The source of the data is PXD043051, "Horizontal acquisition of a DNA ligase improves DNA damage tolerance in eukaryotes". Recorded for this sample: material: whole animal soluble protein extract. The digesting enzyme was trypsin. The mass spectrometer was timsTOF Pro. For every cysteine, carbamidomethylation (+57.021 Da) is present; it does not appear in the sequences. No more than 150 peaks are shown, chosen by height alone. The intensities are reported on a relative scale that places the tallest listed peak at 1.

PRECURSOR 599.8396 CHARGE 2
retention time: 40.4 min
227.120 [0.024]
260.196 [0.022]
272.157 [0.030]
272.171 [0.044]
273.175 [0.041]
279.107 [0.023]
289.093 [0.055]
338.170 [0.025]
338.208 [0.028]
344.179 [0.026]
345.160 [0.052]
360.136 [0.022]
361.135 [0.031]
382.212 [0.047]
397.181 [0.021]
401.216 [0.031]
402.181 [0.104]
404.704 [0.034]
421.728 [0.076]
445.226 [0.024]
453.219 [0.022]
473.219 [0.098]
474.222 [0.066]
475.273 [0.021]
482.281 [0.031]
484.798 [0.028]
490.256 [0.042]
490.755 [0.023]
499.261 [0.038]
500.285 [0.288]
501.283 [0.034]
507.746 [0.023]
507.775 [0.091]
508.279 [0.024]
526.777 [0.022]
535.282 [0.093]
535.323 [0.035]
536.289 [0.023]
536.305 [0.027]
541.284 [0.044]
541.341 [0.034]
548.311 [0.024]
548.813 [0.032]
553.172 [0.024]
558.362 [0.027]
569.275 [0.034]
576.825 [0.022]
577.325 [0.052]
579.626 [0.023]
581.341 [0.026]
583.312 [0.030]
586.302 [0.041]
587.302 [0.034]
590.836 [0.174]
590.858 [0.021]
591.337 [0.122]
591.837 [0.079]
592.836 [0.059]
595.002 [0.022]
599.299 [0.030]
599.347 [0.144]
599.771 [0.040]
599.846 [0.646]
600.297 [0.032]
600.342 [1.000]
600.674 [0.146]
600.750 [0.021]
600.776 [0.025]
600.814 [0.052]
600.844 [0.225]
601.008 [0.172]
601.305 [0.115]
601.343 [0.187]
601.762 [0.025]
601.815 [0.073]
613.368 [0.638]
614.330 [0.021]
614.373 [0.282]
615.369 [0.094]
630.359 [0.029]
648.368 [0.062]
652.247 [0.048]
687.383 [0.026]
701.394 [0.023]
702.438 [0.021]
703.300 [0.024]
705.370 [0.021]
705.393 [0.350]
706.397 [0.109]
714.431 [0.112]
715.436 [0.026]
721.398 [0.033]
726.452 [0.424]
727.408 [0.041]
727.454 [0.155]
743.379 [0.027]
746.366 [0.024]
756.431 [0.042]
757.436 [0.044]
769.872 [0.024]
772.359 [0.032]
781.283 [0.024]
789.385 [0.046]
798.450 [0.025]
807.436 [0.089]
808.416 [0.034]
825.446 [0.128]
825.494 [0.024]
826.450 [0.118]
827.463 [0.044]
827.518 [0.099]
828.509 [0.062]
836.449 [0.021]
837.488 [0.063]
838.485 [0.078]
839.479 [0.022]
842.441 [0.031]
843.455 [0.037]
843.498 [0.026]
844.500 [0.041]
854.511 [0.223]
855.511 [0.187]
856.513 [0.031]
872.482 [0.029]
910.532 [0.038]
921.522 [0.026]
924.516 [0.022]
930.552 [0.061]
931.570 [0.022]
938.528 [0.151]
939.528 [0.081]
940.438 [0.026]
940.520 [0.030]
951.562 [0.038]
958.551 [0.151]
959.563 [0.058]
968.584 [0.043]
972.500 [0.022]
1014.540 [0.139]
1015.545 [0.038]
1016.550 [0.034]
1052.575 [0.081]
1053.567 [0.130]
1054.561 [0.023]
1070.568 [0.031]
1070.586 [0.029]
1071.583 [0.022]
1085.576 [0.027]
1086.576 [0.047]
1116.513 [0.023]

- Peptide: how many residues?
  10 residues long.

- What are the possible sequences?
  LACQIIVEPR (very high, 99%)

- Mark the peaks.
  y2 272.171, y3 401.216, y4 500.285, y5 613.368, y6 726.452, y7 854.511, y8 1014.540, y8²⁺ 507.775, y9 1085.576, b3 345.160, b4 473.219, b5 586.302, b7 798.450, y7-NH3 837.488, y8-NH3²⁺ 499.261, b5-NH3 569.275, a4 445.226, internal ACQ 360.136, internal CQI 402.181, b4 M+1 474.222, y4 M+1 501.283, y8²⁺ M+1 508.279, y5 M+1 614.373, y6 M+1 727.454, y7 M+1 855.511, y7 M+2 856.513, y8 M+1 1015.545, y8 M+2 1016.550